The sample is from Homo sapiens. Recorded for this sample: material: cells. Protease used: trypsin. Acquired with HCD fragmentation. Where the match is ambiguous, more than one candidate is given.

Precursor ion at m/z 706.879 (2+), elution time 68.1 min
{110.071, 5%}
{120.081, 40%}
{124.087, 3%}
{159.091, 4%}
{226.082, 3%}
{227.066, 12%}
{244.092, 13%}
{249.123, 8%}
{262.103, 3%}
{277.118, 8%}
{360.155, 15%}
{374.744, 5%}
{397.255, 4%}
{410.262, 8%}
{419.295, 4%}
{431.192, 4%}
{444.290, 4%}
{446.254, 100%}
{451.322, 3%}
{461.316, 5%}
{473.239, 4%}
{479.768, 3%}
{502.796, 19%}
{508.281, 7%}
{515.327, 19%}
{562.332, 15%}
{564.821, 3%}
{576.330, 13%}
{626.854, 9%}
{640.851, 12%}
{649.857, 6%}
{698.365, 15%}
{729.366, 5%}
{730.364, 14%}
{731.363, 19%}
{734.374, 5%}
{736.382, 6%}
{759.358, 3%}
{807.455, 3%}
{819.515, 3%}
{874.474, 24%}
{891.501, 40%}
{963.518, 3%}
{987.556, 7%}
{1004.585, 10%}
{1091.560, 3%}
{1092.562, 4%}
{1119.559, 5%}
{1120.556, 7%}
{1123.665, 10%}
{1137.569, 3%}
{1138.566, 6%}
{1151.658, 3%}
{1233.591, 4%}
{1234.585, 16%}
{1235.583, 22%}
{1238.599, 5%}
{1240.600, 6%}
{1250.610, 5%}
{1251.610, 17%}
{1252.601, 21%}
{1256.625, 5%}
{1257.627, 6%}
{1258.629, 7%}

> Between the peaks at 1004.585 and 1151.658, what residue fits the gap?
They sit 147.073 apart, and that matches phenylalanine (F) (residue mass 147.068).

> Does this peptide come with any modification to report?
Yes, it bears a TMTpro tag on the N-terminus.

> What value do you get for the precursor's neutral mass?
Neutral mass = 2 × (m/z − 1.00728) = 1411.743 Da.

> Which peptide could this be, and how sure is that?
[+304.2071]-RAPFDLFEN (0.95)

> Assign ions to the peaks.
[(120.08, "imm. F"), (244.09, "y(2)-18"), (249.12, "internal FE-28"), (262.10, "y(2)"), (277.12, "internal FE"), (360.16, "internal PFD"), (431.19, "internal APFD"), (446.25, "b(5)^2+"), (461.32, "b(1)"), (473.24, "internal PFDL"), (502.80, "b(6)^2+"), (515.33, "b(2)-17"), (576.33, "b(7)^2+"), (640.85, "b(8)^2+"), (698.37, "prec-17^2+"), (874.47, "b(5)-17"), (891.50, "b(5)"), (987.56, "b(6)-17"), (1004.59, "b(6)"), (1123.67, "a(7)"), (1151.66, "b(7)")]

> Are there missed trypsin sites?
Yes, 1; the enzyme did not cut after R1.